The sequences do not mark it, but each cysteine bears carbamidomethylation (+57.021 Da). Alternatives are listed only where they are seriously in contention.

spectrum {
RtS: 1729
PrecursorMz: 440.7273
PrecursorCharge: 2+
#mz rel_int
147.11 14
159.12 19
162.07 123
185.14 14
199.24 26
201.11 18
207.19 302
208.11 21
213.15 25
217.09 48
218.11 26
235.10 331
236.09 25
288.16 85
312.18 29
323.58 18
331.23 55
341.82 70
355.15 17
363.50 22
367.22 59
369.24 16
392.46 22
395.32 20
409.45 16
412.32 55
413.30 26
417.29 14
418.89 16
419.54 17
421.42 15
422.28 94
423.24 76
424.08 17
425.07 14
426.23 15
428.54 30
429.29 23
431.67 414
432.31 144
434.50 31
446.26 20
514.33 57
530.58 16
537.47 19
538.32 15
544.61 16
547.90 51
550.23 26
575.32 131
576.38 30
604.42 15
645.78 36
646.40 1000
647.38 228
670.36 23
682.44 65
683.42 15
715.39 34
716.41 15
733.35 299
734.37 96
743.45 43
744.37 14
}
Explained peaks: 331.23 y3+; 575.32 y5+; 646.40 y6+; 733.35 y7+; 367.22 y7++; 235.10 b2+; 550.23 b5+; 734.37 b7+; 715.39 y7-H2O+; 217.09 b2-H2O+; 288.16 b3-H2O+; 207.19 a2+; 431.67 parent-H2O++; 576.38 y5+ M+1; 647.38 y6+ M+1
First choice: FSAEDIAK, probability 99%
Calculated mass: 879.4338 Da
Mass error: +7.1 ppm
Cleavages seen: 5 of 7
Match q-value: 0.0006
Observed mass: 879.440 Da

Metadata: Sample conditions: run type: standard; material: synthetic tryptic peptide pool. The spectra come from Orbitrap Fusion ETD, and fragmentation was by CID. Low-resolution MS/MS; allow 0.5 m/z on fragment masses. The sample consists of synthetic peptides.